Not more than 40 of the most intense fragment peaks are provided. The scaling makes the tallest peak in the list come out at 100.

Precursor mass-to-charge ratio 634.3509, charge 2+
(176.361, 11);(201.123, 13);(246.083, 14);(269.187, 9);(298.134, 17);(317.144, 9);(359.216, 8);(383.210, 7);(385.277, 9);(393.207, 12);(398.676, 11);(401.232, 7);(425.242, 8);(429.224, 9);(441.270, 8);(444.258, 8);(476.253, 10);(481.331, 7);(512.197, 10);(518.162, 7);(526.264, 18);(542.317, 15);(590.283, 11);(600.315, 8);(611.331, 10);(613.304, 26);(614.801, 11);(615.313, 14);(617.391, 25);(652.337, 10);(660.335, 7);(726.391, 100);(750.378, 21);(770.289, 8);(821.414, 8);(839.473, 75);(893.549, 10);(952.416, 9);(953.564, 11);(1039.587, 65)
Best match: EVSLLISGFFR
Chance of being right: 90%
PTMs: none
Chemical formula: C60H94N14O16
Intensity explained: 45%
Cleavages seen: 4 of 10
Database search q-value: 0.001
Protein: RIIa domain-containing protein 1 (Riiad1, Q3KNY5)
Species: Mus musculus
Neutral mass: 1266.687 Da
Marked peaks: y5 613.30, y6 +I 726.39, y7 +L 839.47, y9 +SL 1039.59, b5 542.32, a2 201.12

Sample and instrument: Sample: Mus musculus. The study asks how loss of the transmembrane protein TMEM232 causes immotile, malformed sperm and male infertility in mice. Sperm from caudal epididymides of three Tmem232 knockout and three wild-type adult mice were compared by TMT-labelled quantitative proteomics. Recorded for this sample: material: sperm from caudal epididymis; time: 8 weeks old; multiplexed genotypes: Tmem232 knockout and wild type. Cleaved with trypsin. The spectra were recorded on timsTOF Pro. Where isotope peaks gave a fragment's charge, it was converted to its singly charged m/z.